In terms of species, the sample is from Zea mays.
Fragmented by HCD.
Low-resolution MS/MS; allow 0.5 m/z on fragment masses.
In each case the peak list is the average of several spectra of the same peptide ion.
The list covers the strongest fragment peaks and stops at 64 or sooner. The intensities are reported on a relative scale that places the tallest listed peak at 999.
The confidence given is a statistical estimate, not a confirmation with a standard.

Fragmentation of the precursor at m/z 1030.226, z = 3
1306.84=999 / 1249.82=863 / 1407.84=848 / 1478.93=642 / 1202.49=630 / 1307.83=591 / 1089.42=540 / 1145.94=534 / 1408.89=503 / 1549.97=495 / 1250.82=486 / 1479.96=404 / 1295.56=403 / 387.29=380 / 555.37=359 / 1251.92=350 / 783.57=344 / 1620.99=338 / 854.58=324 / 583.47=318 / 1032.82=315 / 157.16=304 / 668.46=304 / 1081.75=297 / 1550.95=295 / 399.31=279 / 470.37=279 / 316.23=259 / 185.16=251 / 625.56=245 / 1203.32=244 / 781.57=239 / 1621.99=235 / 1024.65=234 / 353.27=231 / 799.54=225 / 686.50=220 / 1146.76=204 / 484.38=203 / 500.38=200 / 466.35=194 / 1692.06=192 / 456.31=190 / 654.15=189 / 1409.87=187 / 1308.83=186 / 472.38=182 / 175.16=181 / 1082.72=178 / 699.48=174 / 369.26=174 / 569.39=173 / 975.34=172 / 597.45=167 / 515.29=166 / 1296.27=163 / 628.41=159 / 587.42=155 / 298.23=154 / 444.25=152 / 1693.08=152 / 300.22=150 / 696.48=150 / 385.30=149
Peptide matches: {"ALSDLSVLLIDDAAAAAATGPAGGLASILASHR": 0.99}
Modifications: none
Explained intensity: 82%
Order taken from the database: A1-L2, S3-D4, P21-A22, S31-H32
Explained peaks: {"a2 or y1-H2O": 157.16, "y1": 175.16, "b2": 185.16, "b4-H2O": 369.26, "b4": 387.29, "y3": 399.31, "y4": 470.37, "a5": 472.38, "y9^2": 484.38, "b5": 500.38, "b6-H2O": 569.39, "y5": 583.47, "b6": 587.42, "y13^2": 625.56, "b12^2": 628.41, "y14^2": 654.15, "b7-H2O": 668.46, "b7": 686.50, "y6": 696.48, "b14^2": 699.48, "b8-H2O": 781.57, "y7": 783.57, "b8": 799.54, "y8": 854.58, "y22^2": 975.34, "y10": 1024.65, "y23^2": 1032.82, "y11": 1081.75, "y11 isotope": 1082.72, "y24^2": 1089.42, "y25^2": 1145.94, "y26^2": 1202.49, "y13": 1249.82, "y13 isotope": 1250.82, "y28^2": 1295.56, "y14": 1306.84, "y14 isotope": 1307.83, "y15": 1407.84, "y15 isotope": 1408.89, "y16": 1478.93, "y16 isotope": 1479.96, "y17": 1549.97, "y17 isotope": 1550.95, "y18": 1620.99, "y18 isotope": 1621.99, "y19": 1692.06, "y19 isotope": 1693.08}